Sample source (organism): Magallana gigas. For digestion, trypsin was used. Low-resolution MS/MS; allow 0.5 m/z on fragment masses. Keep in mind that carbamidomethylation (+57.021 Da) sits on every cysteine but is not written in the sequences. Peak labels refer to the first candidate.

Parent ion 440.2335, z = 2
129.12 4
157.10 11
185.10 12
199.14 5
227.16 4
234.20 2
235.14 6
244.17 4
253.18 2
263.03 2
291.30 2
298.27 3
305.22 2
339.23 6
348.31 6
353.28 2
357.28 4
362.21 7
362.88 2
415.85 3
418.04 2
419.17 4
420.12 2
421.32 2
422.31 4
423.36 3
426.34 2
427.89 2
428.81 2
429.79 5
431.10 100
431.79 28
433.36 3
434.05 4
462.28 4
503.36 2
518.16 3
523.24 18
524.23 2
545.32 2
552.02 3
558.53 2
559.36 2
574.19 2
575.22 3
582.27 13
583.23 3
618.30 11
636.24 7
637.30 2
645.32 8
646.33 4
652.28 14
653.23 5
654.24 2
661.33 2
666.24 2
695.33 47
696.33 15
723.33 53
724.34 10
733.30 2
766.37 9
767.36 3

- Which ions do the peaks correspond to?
  - 157.10: b(2)
- 234.20: y(2)
- 244.17: b(3)
- 339.23: b(4)-H2O
- 357.28: b(4)
- 419.17: y(4)-NH3
- 431.10: precursor-H2O²⁺
- 523.24: y(5)
- 524.23: y(5) isotope
- 575.22: b(6)
- 618.30: y(6)-H2O or a(7)
- 636.24: y(6)
- 637.30: y(6) isotope
- 723.33: y(7)
- 724.34: y(7) isotope

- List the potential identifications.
  GVSISMASK
Confidence: secure, 99%

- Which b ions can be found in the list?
  b2, b3, b4 and b6.

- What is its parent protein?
  Glucosidase 2 subunit beta (A0A8W8L0L3), residues 27 to 35 (not unique: other genes encoding it, 4).

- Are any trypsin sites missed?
  No site was missed.